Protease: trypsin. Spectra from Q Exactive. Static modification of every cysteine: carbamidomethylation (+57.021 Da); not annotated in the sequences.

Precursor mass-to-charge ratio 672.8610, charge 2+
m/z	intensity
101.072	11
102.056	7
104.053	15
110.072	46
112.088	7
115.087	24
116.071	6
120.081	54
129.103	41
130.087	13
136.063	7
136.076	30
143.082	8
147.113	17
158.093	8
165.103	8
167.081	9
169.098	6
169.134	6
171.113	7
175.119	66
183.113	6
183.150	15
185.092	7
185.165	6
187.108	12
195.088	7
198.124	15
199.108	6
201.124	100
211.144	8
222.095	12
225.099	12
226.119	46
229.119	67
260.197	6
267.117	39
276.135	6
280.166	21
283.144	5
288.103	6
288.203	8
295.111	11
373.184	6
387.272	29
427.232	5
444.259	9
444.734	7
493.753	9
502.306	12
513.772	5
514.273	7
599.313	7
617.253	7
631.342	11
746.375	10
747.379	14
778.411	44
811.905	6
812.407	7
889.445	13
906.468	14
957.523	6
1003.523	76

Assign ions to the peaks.
mz,ion
175.12,y(1)
288.20,y(2)
387.27,y(3)
631.34,y(5)
778.41,y(6)
906.47,y(7)
1003.52,y(8)
229.12,b(2)
158.09,y(1)-NH3
889.45,y(7)-NH3
444.73,y(7)-H2O 2+
493.75,y(8)-NH3 2+
201.12,a(2)
183.15,IP-CO internal
198.12,PQ-CO internal
211.14,IP internal
226.12,PQ internal
276.14,QF internal
617.25,PQFED internal
101.07,immonium Q
102.06,immonium E
112.09,immonium R-NH3
120.08,immonium F

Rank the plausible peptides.
DLIPQFEDVIR, 0.99

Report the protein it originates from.
12-oxophytodienoate reductase 1 (mig-3, Q7RWB4), residues 244 to 254.

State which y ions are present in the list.
y1, y2, y3, y5, y6, y7 and y8.